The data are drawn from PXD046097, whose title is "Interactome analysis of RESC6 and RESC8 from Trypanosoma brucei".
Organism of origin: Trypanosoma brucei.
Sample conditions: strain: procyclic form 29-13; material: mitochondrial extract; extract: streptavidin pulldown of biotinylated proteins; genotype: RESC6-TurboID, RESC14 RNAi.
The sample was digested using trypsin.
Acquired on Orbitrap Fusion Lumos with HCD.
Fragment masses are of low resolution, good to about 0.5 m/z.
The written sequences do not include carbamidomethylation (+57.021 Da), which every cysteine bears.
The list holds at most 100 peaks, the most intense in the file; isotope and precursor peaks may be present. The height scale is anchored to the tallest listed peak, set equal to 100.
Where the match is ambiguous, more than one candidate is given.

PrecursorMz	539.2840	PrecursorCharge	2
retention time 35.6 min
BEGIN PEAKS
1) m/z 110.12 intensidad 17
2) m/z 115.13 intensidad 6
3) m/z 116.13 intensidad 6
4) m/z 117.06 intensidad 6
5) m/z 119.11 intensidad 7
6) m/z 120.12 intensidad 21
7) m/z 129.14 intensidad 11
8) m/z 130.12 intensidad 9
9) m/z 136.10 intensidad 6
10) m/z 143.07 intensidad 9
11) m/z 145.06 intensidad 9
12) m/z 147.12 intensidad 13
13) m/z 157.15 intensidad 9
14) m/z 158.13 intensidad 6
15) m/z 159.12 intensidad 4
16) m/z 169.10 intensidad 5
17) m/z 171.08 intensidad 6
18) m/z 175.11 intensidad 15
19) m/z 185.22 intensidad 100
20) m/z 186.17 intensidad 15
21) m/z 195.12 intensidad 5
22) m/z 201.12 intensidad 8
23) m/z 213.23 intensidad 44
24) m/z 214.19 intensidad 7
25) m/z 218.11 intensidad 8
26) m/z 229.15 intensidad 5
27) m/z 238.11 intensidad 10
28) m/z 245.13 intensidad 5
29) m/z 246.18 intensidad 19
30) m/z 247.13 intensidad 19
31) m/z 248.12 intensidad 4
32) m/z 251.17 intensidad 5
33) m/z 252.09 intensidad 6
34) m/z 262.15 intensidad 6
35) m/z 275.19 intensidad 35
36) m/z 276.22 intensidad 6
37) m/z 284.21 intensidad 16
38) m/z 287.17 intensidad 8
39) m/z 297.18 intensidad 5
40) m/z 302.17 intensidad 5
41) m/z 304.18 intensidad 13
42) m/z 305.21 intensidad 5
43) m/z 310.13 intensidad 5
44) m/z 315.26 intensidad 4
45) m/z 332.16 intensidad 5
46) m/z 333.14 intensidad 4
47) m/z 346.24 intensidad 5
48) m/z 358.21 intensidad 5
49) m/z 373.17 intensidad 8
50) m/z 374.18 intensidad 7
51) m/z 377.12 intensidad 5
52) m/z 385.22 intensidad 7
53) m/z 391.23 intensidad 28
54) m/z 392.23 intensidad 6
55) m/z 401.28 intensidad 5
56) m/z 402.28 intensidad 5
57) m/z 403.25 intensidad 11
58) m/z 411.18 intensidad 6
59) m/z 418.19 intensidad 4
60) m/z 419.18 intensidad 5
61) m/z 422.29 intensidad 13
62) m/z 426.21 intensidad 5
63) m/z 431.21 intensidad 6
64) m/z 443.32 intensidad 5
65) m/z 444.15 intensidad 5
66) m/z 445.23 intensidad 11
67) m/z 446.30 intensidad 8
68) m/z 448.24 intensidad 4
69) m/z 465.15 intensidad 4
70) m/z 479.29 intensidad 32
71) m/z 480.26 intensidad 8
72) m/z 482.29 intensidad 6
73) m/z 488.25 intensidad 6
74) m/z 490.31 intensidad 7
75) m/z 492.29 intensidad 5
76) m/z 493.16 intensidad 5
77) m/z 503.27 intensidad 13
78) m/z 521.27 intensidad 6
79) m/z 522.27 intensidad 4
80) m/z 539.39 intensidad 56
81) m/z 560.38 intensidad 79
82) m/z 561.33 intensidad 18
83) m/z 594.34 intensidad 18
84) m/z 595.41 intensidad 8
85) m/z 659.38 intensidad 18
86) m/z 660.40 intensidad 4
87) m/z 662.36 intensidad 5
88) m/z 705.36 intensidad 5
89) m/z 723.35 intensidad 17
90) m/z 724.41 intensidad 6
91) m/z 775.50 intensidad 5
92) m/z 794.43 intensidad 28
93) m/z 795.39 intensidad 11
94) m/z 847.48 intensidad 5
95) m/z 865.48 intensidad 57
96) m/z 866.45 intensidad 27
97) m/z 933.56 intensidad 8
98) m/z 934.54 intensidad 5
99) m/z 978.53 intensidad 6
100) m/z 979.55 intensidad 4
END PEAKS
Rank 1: VLAAEDGFGAK (confidence 99%)
Backbone bonds with an ion: 10 of 10; Protein: Mitochondrial carrier protein, putative (Tb09.211.1750, Q38DX9); Residues: 68-78; Order not shown by the fragments: none
Marked peaks:
  120.12 imm(F)
  129.14 y1-H2O+
  147.12 y1+
  185.22 a2+
  195.12 b2-H2O+
  201.12 y2-NH3+
  213.23 b2+
  218.11 y2+
  275.19 y3+
  284.21 b3+
  422.29 y4+
  479.29 y5+
  480.26 y5+ isotope
  594.34 y6+
  595.41 y6+ isotope
  705.36 y7-H2O+
  723.35 y7+
  724.41 y7+ isotope
  794.43 y8+
  795.39 y8+ isotope
  847.48 y9-H2O+
  865.48 y9+
  866.45 y9+ isotope
  978.53 y10+
  979.55 y10+ isotope